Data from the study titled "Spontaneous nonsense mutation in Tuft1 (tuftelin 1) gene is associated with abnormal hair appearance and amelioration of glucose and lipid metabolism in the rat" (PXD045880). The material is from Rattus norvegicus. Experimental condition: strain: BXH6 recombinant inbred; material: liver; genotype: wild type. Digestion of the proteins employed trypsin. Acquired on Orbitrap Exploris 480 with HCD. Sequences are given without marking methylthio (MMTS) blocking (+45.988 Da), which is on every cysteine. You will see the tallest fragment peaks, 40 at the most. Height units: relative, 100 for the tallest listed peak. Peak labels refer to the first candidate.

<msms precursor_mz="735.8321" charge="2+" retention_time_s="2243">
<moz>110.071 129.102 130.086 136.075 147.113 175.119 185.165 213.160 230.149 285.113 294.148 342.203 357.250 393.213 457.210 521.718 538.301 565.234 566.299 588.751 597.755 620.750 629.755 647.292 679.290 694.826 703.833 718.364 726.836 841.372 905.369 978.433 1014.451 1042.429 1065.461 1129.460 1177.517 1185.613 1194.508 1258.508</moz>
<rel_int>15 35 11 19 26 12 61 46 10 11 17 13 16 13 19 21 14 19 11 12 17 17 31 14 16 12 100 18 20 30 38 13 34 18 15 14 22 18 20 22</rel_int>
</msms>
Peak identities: y1 +K at 147.113; y2 +M[Oxidation] at 294.148; y3 +Y at 457.210; y7 at 905.369; y8 +H at 1042.429; y8²⁺ at 521.718; y9 +S at 1129.460; y9²⁺ at 565.234; y10 +E at 1258.508; y10²⁺ at 629.755; y11²⁺ +V at 679.290; b2 +LV at 213.160; b3 +E at 342.203; b9 at 1014.451; b10 +Y at 1177.517; y1-H2O at 129.102; y1-NH3 at 130.086; y2-CH4SO at 230.149; y3-CH4SO at 393.213; y7-CH4SO at 841.372; y8-CH4SO at 978.433; y9-CH4SO at 1065.461; y10-CH4SO at 1194.508; y10-CH4SO²⁺ at 597.755; y10-H2O²⁺ at 620.750; y11-CH4SO²⁺ at 647.292; a2 at 185.165; precursor-CH4SO²⁺ at 703.833; Imm-H at 110.071; Imm-Y at 136.075
Best hit: LVESHGFEDYM[Oxidation]K
Est. probability: 99%
Close rivals: none found
Formula: C65H95N15O22S
Precursor error: -0.0 ppm
Intensity explained: 84%
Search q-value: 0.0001
Observed mass: 1469.650 Da